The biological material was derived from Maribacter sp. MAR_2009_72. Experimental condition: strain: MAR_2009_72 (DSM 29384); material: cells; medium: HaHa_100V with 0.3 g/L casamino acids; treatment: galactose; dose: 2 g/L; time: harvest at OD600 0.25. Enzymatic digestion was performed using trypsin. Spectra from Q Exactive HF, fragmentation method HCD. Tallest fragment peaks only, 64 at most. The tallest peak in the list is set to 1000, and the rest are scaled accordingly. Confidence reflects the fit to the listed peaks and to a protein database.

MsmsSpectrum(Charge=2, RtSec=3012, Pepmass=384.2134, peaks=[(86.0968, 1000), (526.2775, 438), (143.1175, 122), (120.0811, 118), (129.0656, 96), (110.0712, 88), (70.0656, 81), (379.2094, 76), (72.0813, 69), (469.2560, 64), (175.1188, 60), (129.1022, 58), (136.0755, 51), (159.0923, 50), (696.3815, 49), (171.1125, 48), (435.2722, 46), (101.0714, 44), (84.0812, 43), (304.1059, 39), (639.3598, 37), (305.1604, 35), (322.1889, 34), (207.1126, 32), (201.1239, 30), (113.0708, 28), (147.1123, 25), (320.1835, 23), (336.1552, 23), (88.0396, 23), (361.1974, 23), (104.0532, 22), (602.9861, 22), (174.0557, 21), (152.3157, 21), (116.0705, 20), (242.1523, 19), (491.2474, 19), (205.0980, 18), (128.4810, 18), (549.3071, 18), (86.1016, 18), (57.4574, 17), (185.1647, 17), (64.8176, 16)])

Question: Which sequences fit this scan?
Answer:
  AGLGFRF [confident, 99%]

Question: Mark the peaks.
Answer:
86.0968  imm(L/I)
526.2775  y4
143.1175  int GL-28
120.0811  imm(F)
129.0656  b2
469.2560  y3
696.3815  y6
171.1125  int GL
101.0714  a2
639.3598  y5
305.1604  y2-17
322.1889  y2
320.1835  y5^2
361.1974  int GFR
242.1523  b3
205.0980  int GF

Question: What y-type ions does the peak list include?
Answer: y2, y3, y4, y5 and y6.

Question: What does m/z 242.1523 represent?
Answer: m/z 242.1523 = b3; the first 3 residues (AGL), charge 1+.